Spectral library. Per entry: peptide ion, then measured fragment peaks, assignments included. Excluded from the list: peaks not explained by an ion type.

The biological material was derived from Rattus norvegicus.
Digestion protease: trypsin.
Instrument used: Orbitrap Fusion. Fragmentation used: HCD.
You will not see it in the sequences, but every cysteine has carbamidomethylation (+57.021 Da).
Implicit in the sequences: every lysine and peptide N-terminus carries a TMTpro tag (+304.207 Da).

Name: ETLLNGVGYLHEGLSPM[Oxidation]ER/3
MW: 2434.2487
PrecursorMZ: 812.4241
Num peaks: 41
136.0757 599 imm Y
172.0715 133 NG internal
175.1189 471 y1
215.1393 69 TL internal
223.1552 81 LH-CO internal
228.1343 141 LN internal
239.1138 110 HE-CO internal
249.0980 88 HE-H2O internal
251.1501 155 LH internal
267.1087 217 HE internal
285.1556 93 LNG internal
304.1613 89 y2
305.2143 211 intact tag
324.1299 80 HEG internal
406.2616 101 a1
434.2571 373 b1
484.2514 256 y4-CH4SO
517.2942 67 b2-H2O
535.3041 393 b2
548.2491 75 y4
571.2838 241 y5-CH4SO
620.3933 146 a3
630.3773 137 b3-H2O
635.2822 65 y5
648.3886 893 b3
741.3887 999 y7-CH4SO
761.4727 578 b4
805.3871 181 y7
870.4317 586 y8-CH4SO
875.5167 176 b5
932.5369 467 b6
934.4280 94 y8
1007.4902 492 y9-CH4SO
1031.6038 131 b7
1071.4861 97 y9
1088.6248 300 b8
1120.5754 149 y10-CH4SO
1121.5763 149 y10-CH4SO 13C
1251.6901 131 b9
1340.6576 176 y12-CH4SO
1610.7875 98 y15-CH4SO
Certainty: 99%

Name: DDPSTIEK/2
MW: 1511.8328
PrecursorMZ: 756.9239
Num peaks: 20
305.2141 200 intact tag
420.2409 319 b1
451.3196 436 y1
528.2654 35 PSTIE internal
535.2681 999 b2
562.3515 54 y2-H2O
580.3622 249 y2
693.4474 104 y3
719.3511 38 b4
792.4036 21 a5
794.4919 74 y4
802.3892 74 b5-H2O
820.3997 36 b5
881.5259 30 y5
915.4739 32 b6-H2O
933.4819 63 b6
960.5635 29 y6-H2O
978.5782 369 y6
1062.5234 63 b7
1093.6033 27 y7
Certainty: 99%

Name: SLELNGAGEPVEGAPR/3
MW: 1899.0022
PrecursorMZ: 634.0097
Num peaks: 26
175.1194 120 y1
255.1456 387 y2-NH3
272.1722 146 y2
285.1562 45 LNG internal
305.2150 180 intact tag
326.1720 86 EPV internal
383.1928 55 GEPV internal
392.2471 241 b1
400.2312 429 y4
454.2308 67 PVEGA internal
477.3366 70 a2
487.3211 72 b2-H2O
505.3317 386 b2
529.2740 345 y5
606.3798 530 a3
616.3640 52 b3-H2O
628.3428 163 y6
719.4642 53 a4
725.3956 999 y7
729.4485 50 b4-H2O
747.4583 320 b4
861.4997 71 b5
911.4600 298 y9
918.5222 49 b6
982.4995 49 y10
1039.5187 91 y11
Certainty: 99%

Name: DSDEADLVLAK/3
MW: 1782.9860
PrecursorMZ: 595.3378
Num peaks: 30
157.1339 28 LA-CO internal
185.1287 12 LA internal
185.1653 60 LV-CO internal
187.0717 43 AD internal
201.1238 31 DL-CO internal
213.1602 22 LV internal
229.1188 16 DL internal
245.0775 26 DE internal
298.1040 19 DEA-H2O internal
305.2150 54 intact tag
316.1147 14 DEA internal
420.2422 116 b1
451.3209 350 y1
489.2642 16 b2-H2O
507.2748 56 b2
522.3584 444 y2
604.2916 13 b3-H2O
622.3019 313 b3
635.4429 257 y3
723.3500 27 a4
733.3342 18 b4-H2O
734.5116 31 y4
751.3444 333 b4
794.3857 11 a5
804.3702 15 b5-H2O
822.3815 71 b5
919.3982 32 b6-H2O
937.4093 999 b6
1022.4979 18 a7
1050.4945 106 b7
Certainty: 99%

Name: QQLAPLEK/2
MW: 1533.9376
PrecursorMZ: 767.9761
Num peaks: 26
183.1492 40 PL-CO internal
211.1442 29 PL internal
305.2142 328 intact tag
313.1868 26 QLA internal
340.1869 42 PLE internal
405.2777 210 a1
433.2727 702 b1
451.3195 587 y1
533.3373 154 a2
561.3316 842 b2
562.3533 40 y2-H2O
580.3622 293 y2
646.4205 264 a3
657.3879 35 b3-NH3
674.4152 766 b3
693.4465 78 y3
717.4569 91 a4
728.4249 47 b4-NH3
745.4526 719 b4
772.4880 43 y4-H2O
790.4990 999 y4
861.5361 256 y5
955.5901 51 b6
974.6211 48 y6
1084.6338 34 b7
1085.6522 54 y7-NH3
Certainty: 99%

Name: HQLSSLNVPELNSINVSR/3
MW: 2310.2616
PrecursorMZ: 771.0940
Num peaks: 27
173.1284 80 LS-CO internal
175.1189 196 y1
199.1077 238 PE-CO internal
201.1231 87 LS internal
227.1025 330 PE internal
228.1341 112 LN internal
285.6693 999 b2++
305.2141 277 intact tag
315.1659 109 SLN internal
342.2113 566 b3++
376.7220 244 b4-H2O++
385.7272 354 b4++
414.2780 160 a1
420.2380 659 b5-H2O++
429.2434 149 b5++
442.2729 700 b1
475.2621 97 y4
476.7800 169 b6-H2O++
542.8071 249 b7++
570.3317 357 b2
675.3782 133 y6
683.4158 198 b3
752.4388 83 b4-H2O
789.4210 258 y7
902.5055 323 y8
1031.5490 98 y9
1128.5995 741 y10
Certainty: 99%